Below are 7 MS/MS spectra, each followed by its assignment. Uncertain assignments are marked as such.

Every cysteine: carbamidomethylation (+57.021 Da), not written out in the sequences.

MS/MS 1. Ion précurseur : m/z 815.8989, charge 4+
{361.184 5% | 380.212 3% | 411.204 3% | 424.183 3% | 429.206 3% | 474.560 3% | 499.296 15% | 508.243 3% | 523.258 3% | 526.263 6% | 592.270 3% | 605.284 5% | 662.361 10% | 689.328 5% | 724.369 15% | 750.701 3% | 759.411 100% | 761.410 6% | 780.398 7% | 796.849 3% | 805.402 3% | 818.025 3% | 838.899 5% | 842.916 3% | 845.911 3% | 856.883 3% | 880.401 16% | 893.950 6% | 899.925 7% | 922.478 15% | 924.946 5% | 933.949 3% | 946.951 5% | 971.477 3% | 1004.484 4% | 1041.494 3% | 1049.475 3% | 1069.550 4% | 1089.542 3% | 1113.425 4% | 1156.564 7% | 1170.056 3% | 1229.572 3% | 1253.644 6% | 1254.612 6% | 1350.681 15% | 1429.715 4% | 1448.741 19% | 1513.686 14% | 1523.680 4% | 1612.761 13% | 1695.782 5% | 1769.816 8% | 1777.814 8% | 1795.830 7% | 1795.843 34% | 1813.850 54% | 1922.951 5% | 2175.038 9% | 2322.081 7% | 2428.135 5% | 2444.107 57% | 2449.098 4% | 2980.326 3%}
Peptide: SVSPFGHRPGMQCAVTTPPPSFYPYPNLR
Conf.: probable, 90%
Alternatives: nothing close
Matched peaks:
{361.184 5% ? | 380.212 3% y6(2+) | 411.204 3% ? | 424.183 3% YPY internal | 429.206 3% ? | 474.560 3% ? | 499.296 15% y4 | 508.243 3% ? | 523.258 3% ? | 526.263 6% PPPSF internal | 592.270 3% ? | 605.284 5% b17(3+) | 662.361 10% y5 | 689.328 5% PPPSFY internal | 724.369 15% y12(2+) | 750.701 3% ? | 759.411 100% y6 | 761.410 6% ? | 780.398 7% ? | 796.849 3% ? | 805.402 3% ? | 818.025 3% ? | 838.899 5% ? | 842.916 3% ? | 845.911 3% ? | 856.883 3% ? | 880.401 16% ? | 893.950 6% ? | 899.925 7% ? | 922.478 15% y7 | 924.946 5% ? | 933.949 3% ? | 946.951 5% b18-H2O(2+) | 971.477 3% ? | 1004.484 4% b19(2+) | 1041.494 3% ? | 1049.475 3% ? | 1069.550 4% y8 | 1089.542 3% ? | 1113.425 4% ? | 1156.564 7% y9 | 1170.056 3% b22(2+) | 1229.572 3% ? | 1253.644 6% y10 | 1254.612 6% ? | 1350.681 15% y11 | 1429.715 4% y12-H2O | 1448.741 19% ? | 1513.686 14% ? | 1523.680 4% ? | 1612.761 13% ? | 1695.782 5% b16-NH3 | 1769.816 8% ? | 1777.814 8% ? | 1795.830 7% ? | 1795.843 34% b17-H2O | 1813.850 54% b17 | 1922.951 5% ? | 2175.038 9% b21-NH3 | 2322.081 7% b22-NH3 | 2428.135 5% ? | 2444.107 57% ? | 2449.098 4% ? | 2980.326 3% ?}

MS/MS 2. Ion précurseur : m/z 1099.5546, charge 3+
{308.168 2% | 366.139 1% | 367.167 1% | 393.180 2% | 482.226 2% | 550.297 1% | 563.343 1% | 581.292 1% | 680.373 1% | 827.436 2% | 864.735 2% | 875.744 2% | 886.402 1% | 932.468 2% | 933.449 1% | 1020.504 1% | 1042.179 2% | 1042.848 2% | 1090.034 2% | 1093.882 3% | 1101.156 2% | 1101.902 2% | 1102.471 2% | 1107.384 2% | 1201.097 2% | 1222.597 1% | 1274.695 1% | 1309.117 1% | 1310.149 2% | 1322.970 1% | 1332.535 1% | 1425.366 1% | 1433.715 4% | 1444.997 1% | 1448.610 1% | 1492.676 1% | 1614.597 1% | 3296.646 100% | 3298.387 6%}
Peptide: TATHAVVFAQLYMPDGQCHGLHSFLVQIR
Conf.: uncertain, 60%
Alternatives: another sequence or form [uncertain, 40%]
Matched peaks:
{308.168 2% ? | 366.139 1% ? | 367.167 1% ? | 393.180 2% b4-H2O | 482.226 2% b5 | 550.297 1% ? | 563.343 1% ? | 581.292 1% b6 | 680.373 1% b7 | 827.436 2% b8 | 864.735 2% ? | 875.744 2% ? | 886.402 1% ? | 932.468 2% y16(2+) | 933.449 1% ? | 1020.504 1% ? | 1042.179 2% y27(3+) | 1042.848 2% ? | 1090.034 2% ? | 1093.882 3% p-NH3(3+) | 1101.156 2% ? | 1101.902 2% ? | 1102.471 2% ? | 1107.384 2% ? | 1201.097 2% ? | 1222.597 1% ? | 1274.695 1% ? | 1309.117 1% y22(2+) | 1310.149 2% ? | 1322.970 1% ? | 1332.535 1% ? | 1425.366 1% ? | 1433.715 4% b13 | 1444.997 1% ? | 1448.610 1% ? | 1492.676 1% ? | 1614.597 1% ? | 3296.646 100% ? | 3298.387 6% ?}

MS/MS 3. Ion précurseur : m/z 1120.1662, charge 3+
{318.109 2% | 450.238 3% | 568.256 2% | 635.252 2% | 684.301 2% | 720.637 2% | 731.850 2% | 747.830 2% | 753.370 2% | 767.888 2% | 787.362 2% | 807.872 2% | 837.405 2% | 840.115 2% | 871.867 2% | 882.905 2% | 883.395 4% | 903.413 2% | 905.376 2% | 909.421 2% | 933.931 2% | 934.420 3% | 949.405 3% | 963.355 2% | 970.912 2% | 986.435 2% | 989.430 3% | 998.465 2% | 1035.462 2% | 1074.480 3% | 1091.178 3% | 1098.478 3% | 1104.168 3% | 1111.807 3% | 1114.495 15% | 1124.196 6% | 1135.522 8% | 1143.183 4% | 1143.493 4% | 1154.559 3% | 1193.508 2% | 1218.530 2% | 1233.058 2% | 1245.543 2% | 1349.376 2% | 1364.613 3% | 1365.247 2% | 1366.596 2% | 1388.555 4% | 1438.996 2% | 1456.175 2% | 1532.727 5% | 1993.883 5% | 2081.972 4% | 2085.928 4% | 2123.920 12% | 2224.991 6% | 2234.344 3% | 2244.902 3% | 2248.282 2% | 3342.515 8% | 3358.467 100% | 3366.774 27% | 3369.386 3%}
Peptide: TKCDQWSAVSGGALACATEETPEDCIAATMK
Conf.: probable, 90%
Alternatives: nothing close
Matched peaks:
{318.109 2% ? | 450.238 3% y4 | 568.256 2% y10(2+) | 635.252 2% ? | 684.301 2% ? | 720.637 2% ? | 731.850 2% ? | 747.830 2% y13(2+) | 753.370 2% ? | 767.888 2% ? | 787.362 2% ? | 807.872 2% ? | 837.405 2% ? | 840.115 2% ? | 871.867 2% ? | 882.905 2% ? | 883.395 4% ? | 903.413 2% ? | 905.376 2% y16-NH3(2+) | 909.421 2% y8 | 933.931 2% ? | 934.420 3% ? | 949.405 3% y17(2+) | 963.355 2% ? | 970.912 2% ? | 986.435 2% ? | 989.430 3% ? | 998.465 2% ? | 1035.462 2% ? | 1074.480 3% ? | 1091.178 3% ? | 1098.478 3% y21(2+) | 1104.168 3% ? | 1111.807 3% ? | 1114.495 15% p-NH3(3+) | 1124.196 6% ? | 1135.522 8% y10 | 1143.183 4% ? | 1143.493 4% ? | 1154.559 3% ? | 1193.508 2% ? | 1218.530 2% ? | 1233.058 2% ? | 1245.543 2% ? | 1349.376 2% ? | 1364.613 3% ? | 1365.247 2% ? | 1366.596 2% ? | 1388.555 4% ? | 1438.996 2% ? | 1456.175 2% ? | 1532.727 5% b15 | 1993.883 5% b19 | 2081.972 4% ? | 2085.928 4% ? | 2123.920 12% ? | 2224.991 6% ? | 2234.344 3% ? | 2244.902 3% ? | 2248.282 2% ? | 3342.515 8% ? | 3358.467 100% p | 3366.774 27% ? | 3369.386 3% ?}

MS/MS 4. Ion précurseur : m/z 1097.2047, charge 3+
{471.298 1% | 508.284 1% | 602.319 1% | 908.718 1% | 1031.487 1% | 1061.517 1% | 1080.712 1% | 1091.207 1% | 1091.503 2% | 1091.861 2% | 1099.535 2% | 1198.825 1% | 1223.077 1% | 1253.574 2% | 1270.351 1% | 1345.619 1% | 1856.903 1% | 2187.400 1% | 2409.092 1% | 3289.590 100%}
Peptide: ASLVHVGSQPHTEFTFDQYSSGQAIQDAIR
Conf.: uncertain, 60%
Alternatives: another sequence or form [uncertain, 40%]
Matched peaks:
{471.298 1% ? | 508.284 1% b5 | 602.319 1% y5 | 908.718 1% ? | 1031.487 1% ? | 1061.517 1% ? | 1080.712 1% ? | 1091.207 1% p-H2O(3+) | 1091.503 2% p-NH3(3+) | 1091.861 2% ? | 1099.535 2% ? | 1198.825 1% ? | 1223.077 1% ? | 1253.574 2% ? | 1270.351 1% ? | 1345.619 1% ? | 1856.903 1% ? | 2187.400 1% ? | 2409.092 1% ? | 3289.590 100% p}

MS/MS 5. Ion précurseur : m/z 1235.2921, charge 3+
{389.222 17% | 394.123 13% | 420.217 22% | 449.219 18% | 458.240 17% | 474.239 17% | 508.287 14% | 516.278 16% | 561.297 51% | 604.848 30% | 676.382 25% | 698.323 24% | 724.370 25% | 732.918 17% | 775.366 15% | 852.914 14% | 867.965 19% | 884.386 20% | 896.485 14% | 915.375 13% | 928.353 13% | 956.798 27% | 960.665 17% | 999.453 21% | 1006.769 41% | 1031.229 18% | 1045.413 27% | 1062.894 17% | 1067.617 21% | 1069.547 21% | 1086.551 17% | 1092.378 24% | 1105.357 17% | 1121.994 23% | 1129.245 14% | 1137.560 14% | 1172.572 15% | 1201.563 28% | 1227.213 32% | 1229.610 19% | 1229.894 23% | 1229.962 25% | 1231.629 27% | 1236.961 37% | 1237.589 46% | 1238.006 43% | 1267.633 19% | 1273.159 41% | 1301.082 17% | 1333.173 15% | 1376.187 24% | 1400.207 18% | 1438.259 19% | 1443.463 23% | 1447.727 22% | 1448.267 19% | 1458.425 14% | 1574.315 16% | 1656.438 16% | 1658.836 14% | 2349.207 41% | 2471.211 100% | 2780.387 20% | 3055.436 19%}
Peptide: ATFAGLYSLDMGEEGDQAIAEALAAPSHFVLKPQR
Conf.: uncertain, 60%
Alternatives: another sequence or form [uncertain, 40%]
Matched peaks:
{389.222 17% ? | 394.123 13% ? | 420.217 22% ? | 449.219 18% ? | 458.240 17% ? | 474.239 17% ? | 508.287 14% ? | 516.278 16% ? | 561.297 51% b6 | 604.848 30% y10(2+) | 676.382 25% ? | 698.323 24% ? | 724.370 25% b7 | 732.918 17% ? | 775.366 15% ? | 852.914 14% ? | 867.965 19% ? | 884.386 20% ? | 896.485 14% ? | 915.375 13% ? | 928.353 13% ? | 956.798 27% ? | 960.665 17% ? | 999.453 21% ? | 1006.769 41% ? | 1031.229 18% ? | 1045.413 27% ? | 1062.894 17% ? | 1067.617 21% ? | 1069.547 21% ? | 1086.551 17% ? | 1092.378 24% ? | 1105.357 17% ? | 1121.994 23% ? | 1129.245 14% ? | 1137.560 14% ? | 1172.572 15% ? | 1201.563 28% ? | 1227.213 32% ? | 1229.610 19% p-NH3(3+) | 1229.894 23% ? | 1229.962 25% ? | 1231.629 27% ? | 1236.961 37% ? | 1237.589 46% ? | 1238.006 43% ? | 1267.633 19% y24(2+) | 1273.159 41% ? | 1301.082 17% ? | 1333.173 15% y25(2+) | 1376.187 24% ? | 1400.207 18% ? | 1438.259 19% ? | 1443.463 23% ? | 1447.727 22% ? | 1448.267 19% ? | 1458.425 14% ? | 1574.315 16% ? | 1656.438 16% ? | 1658.836 14% ? | 2349.207 41% ? | 2471.211 100% ? | 2780.387 20% y26 | 3055.436 19% ?}

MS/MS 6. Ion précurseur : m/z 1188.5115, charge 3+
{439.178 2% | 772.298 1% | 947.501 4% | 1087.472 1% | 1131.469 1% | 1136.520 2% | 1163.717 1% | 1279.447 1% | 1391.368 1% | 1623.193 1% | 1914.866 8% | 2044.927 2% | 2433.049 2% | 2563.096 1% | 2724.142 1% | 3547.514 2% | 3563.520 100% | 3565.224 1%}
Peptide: TSSYLCQYQCVNEPGKFSCM[+15.9949]CPQGYEVVR
Conf.: uncertain, 60%
Alternatives: another sequence or form [uncertain, 40%]
Matched peaks:
{439.178 2% b4 | 772.298 1% ? | 947.501 4% y8 | 1087.472 1% y18(2+) | 1131.469 1% b9 | 1136.520 2% ? | 1163.717 1% ? | 1279.447 1% ? | 1391.368 1% ? | 1623.193 1% ? | 1914.866 8% ? | 2044.927 2% ? | 2433.049 2% y20 | 2563.096 1% ? | 2724.142 1% y22 | 3547.514 2% ? | 3563.520 100% ? | 3565.224 1% ?}

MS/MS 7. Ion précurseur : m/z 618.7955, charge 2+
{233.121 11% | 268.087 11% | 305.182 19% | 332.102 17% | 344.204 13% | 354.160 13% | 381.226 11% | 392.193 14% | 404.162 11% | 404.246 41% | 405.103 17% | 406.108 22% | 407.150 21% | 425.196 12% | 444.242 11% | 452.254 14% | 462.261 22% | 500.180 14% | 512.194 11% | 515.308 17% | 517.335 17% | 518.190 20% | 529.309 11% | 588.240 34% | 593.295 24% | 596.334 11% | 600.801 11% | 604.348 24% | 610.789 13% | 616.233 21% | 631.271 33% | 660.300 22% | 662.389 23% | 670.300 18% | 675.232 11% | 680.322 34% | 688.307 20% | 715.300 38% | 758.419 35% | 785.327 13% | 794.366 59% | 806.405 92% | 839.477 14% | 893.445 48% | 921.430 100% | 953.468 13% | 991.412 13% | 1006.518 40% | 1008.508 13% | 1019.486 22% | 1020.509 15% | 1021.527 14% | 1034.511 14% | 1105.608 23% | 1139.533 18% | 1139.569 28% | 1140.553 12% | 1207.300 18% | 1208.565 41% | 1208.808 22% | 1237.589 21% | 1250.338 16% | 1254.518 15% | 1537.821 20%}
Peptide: NSLDCEIVSAK picked at isotope +1
Conf.: probable, 85%
Alternatives: another sequence or form [outside chance, 15%]
Matched peaks:
{233.121 11% ? | 268.087 11% ? | 305.182 19% y3 | 332.102 17% ? | 344.204 13% ? | 354.160 13% ? | 381.226 11% ? | 392.193 14% ? | 404.162 11% ? | 404.246 41% y4 | 405.103 17% ? | 406.108 22% ? | 407.150 21% ? | 425.196 12% ? | 444.242 11% ? | 452.254 14% ? | 462.261 22% ? | 500.180 14% ? | 512.194 11% ? | 515.308 17% ? | 517.335 17% y5 | 518.190 20% ? | 529.309 11% ? | 588.240 34% ? | 593.295 24% ? | 596.334 11% ? | 600.801 11% ? | 604.348 24% ? | 610.789 13% ? | 616.233 21% ? | 631.271 33% ? | 660.300 22% ? | 662.389 23% ? | 670.300 18% ? | 675.232 11% ? | 680.322 34% ? | 688.307 20% ? | 715.300 38% ? | 758.419 35% ? | 785.327 13% ? | 794.366 59% ? | 806.405 92% y7 | 839.477 14% ? | 893.445 48% ? | 921.430 100% y8 | 953.468 13% ? | 991.412 13% ? | 1006.518 40% ? | 1008.508 13% ? | 1019.486 22% ? | 1020.509 15% ? | 1021.527 14% ? | 1034.511 14% y9 | 1105.608 23% ? | 1139.533 18% ? | 1139.569 28% ? | 1140.553 12% ? | 1207.300 18% ? | 1208.565 41% ? | 1208.808 22% ? | 1237.589 21% ? | 1250.338 16% ? | 1254.518 15% ? | 1537.821 20% ?}

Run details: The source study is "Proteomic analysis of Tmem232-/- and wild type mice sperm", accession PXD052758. Species of origin: Mus musculus. The study asks how loss of the transmembrane protein TMEM232 causes immotile, malformed sperm and male infertility in mice. Sperm from caudal epididymides of three Tmem232 knockout and three wild-type adult mice were compared by TMT-labelled quantitative proteomics. Protein digestion was performed with trypsin. The experiment used timsTOF Pro as its mass spectrometer. Charge deconvolution was applied to those fragments whose charge was readable.